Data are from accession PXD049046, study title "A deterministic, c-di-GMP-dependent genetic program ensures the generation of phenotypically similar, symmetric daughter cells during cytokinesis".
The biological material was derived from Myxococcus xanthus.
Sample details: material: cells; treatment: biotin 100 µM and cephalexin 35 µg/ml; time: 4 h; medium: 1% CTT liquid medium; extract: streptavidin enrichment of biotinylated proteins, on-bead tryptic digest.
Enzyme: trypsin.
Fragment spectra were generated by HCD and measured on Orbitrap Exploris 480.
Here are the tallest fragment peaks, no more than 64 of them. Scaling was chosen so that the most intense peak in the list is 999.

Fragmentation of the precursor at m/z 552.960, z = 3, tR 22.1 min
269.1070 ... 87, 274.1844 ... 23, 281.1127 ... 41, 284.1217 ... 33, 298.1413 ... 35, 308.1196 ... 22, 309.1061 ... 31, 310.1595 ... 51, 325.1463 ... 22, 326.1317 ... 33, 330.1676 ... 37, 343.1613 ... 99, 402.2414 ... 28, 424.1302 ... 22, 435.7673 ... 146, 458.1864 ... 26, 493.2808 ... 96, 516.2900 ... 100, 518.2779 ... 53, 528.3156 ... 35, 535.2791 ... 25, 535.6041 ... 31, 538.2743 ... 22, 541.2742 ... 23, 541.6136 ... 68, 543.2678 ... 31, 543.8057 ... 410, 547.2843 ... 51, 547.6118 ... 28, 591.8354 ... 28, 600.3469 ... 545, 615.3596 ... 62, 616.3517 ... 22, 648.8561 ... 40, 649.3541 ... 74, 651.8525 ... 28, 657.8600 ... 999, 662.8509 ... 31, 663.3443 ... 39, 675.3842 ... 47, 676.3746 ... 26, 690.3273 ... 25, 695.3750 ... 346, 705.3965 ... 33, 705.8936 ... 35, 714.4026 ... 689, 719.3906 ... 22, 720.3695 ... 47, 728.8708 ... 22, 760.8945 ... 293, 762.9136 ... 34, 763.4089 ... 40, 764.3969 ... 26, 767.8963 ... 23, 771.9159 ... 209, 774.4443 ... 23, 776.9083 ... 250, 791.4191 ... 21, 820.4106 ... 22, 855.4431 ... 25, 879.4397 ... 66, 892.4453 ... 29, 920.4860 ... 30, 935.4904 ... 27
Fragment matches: 326.1317 b3-NH3, 330.1676 internal-DLT, 343.1613 b3, 435.7673 y7²⁺, 458.1864 b4, 493.2808 y8²⁺, 516.2900 y4, 543.8057 y9²⁺, 547.2843 p-NH3³⁺, 591.8354 y10-NH3²⁺, 600.3469 y10²⁺, 615.3596 y5, 648.8561 y11-H2O²⁺, 657.8600 y11²⁺, 705.3965 y12-H2O²⁺, 705.8936 y12-NH3²⁺, 714.4026 y12²⁺, 762.9136 y13-H2O²⁺, 763.4089 y13-NH3²⁺, 771.9159 y13²⁺
Proposed sequence: NDLDLTDRVVNINR
Chance of being right: 0.99
Modified residues: none | Elemental formula: C68H117N23O25 | Calculated monoisotopic mass: 1655.8591 Da | Explained intensity: 62% | Backbone bonds with an ion: 9 of 13 | Taxon: Myxococcus xanthus